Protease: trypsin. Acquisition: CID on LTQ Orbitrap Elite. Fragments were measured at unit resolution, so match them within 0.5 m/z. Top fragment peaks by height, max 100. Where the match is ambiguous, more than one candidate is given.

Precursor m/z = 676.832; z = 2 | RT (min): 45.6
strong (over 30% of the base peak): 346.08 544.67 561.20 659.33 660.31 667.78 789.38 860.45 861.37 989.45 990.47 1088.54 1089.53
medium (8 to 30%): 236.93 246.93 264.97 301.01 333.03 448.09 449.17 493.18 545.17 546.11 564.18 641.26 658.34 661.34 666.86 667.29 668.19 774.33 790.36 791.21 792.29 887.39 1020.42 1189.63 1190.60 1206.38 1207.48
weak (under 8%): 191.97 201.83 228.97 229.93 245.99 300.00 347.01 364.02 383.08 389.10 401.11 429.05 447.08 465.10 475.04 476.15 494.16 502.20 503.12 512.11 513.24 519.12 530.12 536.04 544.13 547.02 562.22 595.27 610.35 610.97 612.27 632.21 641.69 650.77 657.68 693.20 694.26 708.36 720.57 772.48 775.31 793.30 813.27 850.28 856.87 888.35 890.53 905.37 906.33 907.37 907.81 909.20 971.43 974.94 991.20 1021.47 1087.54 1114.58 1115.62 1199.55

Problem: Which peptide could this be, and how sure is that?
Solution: YTVEAEVIDGEK (almost certain, 99%)

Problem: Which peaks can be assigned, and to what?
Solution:
* 246.93 = b2-H2O
* 264.97 = b2
* 333.03 = y3
* 346.08 = b3-H2O
* 448.09 = y4
* 449.17 = y4 isotope
* 465.10 = a4
* 493.18 = b4
* 494.16 = b4 isotope
* 544.67 = y10^2
* 546.11 = b5-H2O
* 547.02 = b5-H2O isotope
* 561.20 = y5
* 562.22 = y5 isotope
* 564.18 = b5
* 595.27 = y11^2
* 660.31 = y6
* 661.34 = y6 isotope
* 667.78 = precursor-H2O^2
* 693.20 = b6
* 774.33 = b7-H2O
* 775.31 = b7-H2O isotope
* 789.38 = y7
* 790.36 = y7 isotope
* 792.29 = b7
* 793.30 = b7 isotope
* 860.45 = y8
* 861.37 = y8 isotope
* 887.39 = b8-H2O
* 888.35 = b8-H2O isotope
* 905.37 = b8
* 971.43 = y9-H2O
* 989.45 = y9
* 990.47 = y9 isotope
* 1020.42 = b9
* 1021.47 = b9 isotope
* 1088.54 = y10
* 1089.53 = y10 isotope
* 1189.63 = y11
* 1206.38 = b11

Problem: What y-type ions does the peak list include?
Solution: y3, y4, y5, y6, y7, y8, y9, y10 and y11.